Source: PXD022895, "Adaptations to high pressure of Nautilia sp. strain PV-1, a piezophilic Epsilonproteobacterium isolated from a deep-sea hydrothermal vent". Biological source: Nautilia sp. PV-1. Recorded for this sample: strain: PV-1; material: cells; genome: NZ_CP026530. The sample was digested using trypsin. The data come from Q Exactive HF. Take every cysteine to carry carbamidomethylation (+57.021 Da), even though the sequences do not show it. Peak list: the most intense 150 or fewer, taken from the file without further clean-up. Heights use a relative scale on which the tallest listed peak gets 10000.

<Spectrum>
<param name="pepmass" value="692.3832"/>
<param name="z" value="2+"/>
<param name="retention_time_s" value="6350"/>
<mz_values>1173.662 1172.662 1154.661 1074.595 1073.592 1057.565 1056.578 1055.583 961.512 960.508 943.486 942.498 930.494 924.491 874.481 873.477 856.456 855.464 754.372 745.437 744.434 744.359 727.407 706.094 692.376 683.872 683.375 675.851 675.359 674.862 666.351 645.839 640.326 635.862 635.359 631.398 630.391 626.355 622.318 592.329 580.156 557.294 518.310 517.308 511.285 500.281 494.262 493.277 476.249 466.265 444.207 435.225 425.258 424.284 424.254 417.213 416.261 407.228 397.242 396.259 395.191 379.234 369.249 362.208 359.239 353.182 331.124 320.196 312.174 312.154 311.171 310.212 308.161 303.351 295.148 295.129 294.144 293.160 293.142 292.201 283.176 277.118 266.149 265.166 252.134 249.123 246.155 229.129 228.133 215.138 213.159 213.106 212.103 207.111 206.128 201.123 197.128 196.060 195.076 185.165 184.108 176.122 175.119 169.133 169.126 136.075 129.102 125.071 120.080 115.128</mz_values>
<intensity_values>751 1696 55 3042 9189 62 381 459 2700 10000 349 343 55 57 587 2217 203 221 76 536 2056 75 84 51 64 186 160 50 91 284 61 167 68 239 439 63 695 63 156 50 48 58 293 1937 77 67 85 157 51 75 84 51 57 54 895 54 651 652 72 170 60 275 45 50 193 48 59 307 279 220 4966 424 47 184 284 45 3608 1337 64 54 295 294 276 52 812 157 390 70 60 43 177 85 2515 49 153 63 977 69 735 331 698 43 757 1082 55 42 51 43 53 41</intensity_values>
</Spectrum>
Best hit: NPVLSENITGLAR
Confidence in the match: firm, 99%
Mods: none
Calculated mass: 1382.7518 Da
Mass error: +0.1 ppm
Cleavages seen: 12 of 12
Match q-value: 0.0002
Observed mass: 1382.752 Da
Order not fixed by the main ion series: none
Peak identities: 169.133 int PV-CO, 175.119 y1, 176.122 y1 isotope, 184.108 a2, 185.165 int VL-CO, 195.076 b2-NH3, 197.128 int PV, 201.123 int LS, 212.103 b2, 213.106 b2 isotope, 213.159 int VL, 215.138 int IT, 228.133 int NI, 229.129 y2-NH3, 246.155 y2, 283.176 a3, 293.160 b3-H2O, 294.144 b3-NH3, 295.148 b3-NH3 isotope, 310.212 int PVL, 311.171 b3, 312.174 b3 isotope, 331.124 int SEN, 359.239 y3, 396.259 a4, 397.242 int PVLS, 407.228 b4-NH3, 416.261 y4, 424.254 b4, 425.258 b4 isotope, 444.207 int LSEN, 493.277 b5-H2O, 494.262 b5-NH3, 500.281 y5-NH3, 511.285 b5, 517.308 y5, 518.310 y5 isotope, 622.318 b6-H2O, 626.355 y12-H2O(2+), 630.391 y6, 631.398 y6 isotope, 635.359 y12(2+), 635.862 y12(2+) isotope, 640.326 b6, 683.375 prec-H2O(2+), 683.872 prec-NH3(2+), 692.376 prec(2+), 727.407 y7-NH3, 744.434 y7, 745.437 y7 isotope, 754.372 b7, 855.464 y8-H2O, 856.456 y8-NH3, 873.477 y8, 874.481 y8 isotope, 942.498 y9-H2O, 943.486 y9-NH3, 960.508 y9, 961.512 y9 isotope, 1055.583 y10-H2O, 1056.578 y10-H2O isotope, 1073.592 y10, 1074.595 y10 isotope, 1154.661 y11-H2O, 1172.662 y11, 1173.662 y11 isotope